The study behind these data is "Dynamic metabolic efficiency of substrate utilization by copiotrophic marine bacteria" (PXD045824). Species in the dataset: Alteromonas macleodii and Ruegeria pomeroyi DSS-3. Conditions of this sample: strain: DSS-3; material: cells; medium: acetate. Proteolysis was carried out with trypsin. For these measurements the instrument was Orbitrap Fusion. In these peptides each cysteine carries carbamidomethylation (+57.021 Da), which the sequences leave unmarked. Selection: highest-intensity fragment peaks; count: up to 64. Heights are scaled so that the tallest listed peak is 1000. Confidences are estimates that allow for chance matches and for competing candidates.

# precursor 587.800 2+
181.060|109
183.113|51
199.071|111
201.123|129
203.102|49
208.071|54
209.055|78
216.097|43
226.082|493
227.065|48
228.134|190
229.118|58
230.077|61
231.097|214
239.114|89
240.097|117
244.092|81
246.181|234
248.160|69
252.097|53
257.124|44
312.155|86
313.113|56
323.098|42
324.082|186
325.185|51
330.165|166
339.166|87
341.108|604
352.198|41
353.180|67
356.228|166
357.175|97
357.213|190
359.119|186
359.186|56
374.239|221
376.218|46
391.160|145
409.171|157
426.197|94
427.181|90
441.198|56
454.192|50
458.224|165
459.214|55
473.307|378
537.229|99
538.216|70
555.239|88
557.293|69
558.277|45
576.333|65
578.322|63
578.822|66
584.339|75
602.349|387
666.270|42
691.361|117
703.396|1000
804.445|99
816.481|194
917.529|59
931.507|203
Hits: {"ENDLTEVQVK": "99%"}
Calculated mass: 1173.5877 Da | Cleavages seen: 7 of 9 | From protein: Biotin carboxyl carrier protein of acetyl-CoA carboxylase (accB, Q5LUP2) | Residues: 22-31 | Taxon: Ruegeria pomeroyi | Measured neutral mass: 1173.585 Da
Matched peaks: 201.123 [internal DL-CO], 203.102 [internal TE-CO], 216.097 [a2+], 226.082 [b2-H2O+], 227.065 [b2-NH3+], 228.134 [internal VQ], 229.118 [internal DL], 230.077 [internal ND], 231.097 [internal TE], 244.092 [b2+], 246.181 [y2+], 312.155 [internal DLT-H2O], 330.165 [internal DLT], 339.166 [internal EVQ-H2O], 341.108 [b3-H2O+], 352.198 [y6++], 356.228 [y3-H2O+], 357.175 [internal EVQ], 357.213 [y3-NH3+], 359.119 [b3+], 374.239 [y3+], 454.192 [b4-H2O+], 458.224 [internal TEVQ], 473.307 [y4+], 555.239 [b5-H2O+], 584.339 [y5-H2O+], 602.349 [y5+], 703.396 [y6+], 816.481 [y7+], 931.507 [y8+]